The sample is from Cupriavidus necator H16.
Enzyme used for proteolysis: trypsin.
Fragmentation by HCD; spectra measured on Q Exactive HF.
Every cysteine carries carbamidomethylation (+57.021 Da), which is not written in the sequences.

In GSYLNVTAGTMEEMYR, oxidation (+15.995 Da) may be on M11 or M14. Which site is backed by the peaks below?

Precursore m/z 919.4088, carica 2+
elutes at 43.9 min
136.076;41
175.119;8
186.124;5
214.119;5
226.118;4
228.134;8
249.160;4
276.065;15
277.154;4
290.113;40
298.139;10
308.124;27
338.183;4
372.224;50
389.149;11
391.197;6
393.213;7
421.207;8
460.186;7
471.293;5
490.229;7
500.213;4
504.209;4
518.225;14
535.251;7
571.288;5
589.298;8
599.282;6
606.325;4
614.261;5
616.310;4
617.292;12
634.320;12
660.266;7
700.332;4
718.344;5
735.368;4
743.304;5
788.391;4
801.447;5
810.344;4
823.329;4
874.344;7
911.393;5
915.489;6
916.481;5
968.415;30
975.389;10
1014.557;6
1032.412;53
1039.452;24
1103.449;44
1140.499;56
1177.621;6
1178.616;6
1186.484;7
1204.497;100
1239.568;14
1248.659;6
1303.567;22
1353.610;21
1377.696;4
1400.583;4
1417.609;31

The modification is on M14: GSYLNVTAGTMEEM(ox)YR. y4 at 614.261, y5 at 743.304 and b13 at 1353.610 can be explained by M14 but not by M11.

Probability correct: 0.99
Fragment annotation: {"immonium Y": 136.076, "y1": 175.119, "int(NV-28)": 186.124, "int(NV)": 214.119, "int(LN)": 228.134, "int(YL-28)": 249.160, "int(YL)": 277.154, "b3-18": 290.113, "b3": 308.124, "y2": 338.183, "int(YLN)": 391.197, "a4": 393.213, "b4": 421.207, "b5-17": 518.225, "b5": 535.251, "a6": 606.325, "y4": 614.261, "b6-18": 616.310, "b6-17": 617.292, "b6": 634.320, "b7-17": 718.344, "b7": 735.368, "y5": 743.304, "b8-18": 788.391, "y6-64": 810.344, "y6": 874.344, "y7-64": 911.393, "y8-64": 968.415, "y7": 975.389, "y8": 1032.412, "y9-64": 1039.452, "y9": 1103.449, "y10-64": 1140.499, "y10-18": 1186.484, "y10": 1204.497, "y11-64": 1239.568, "y11": 1303.567, "b13": 1353.610, "y12-17": 1400.583, "y12": 1417.609}
Likely co-fragmented peptide: DCLAEAYVNSATAVPGAK (2+), giving b2 276.065, y4 372.224, b3 389.149, b4 460.186, y5 471.293, b6 660.266, y9 801.447, b7 823.329, y10 915.489, y11 1014.557, y12 1177.621, y13 1248.659, y14 1377.696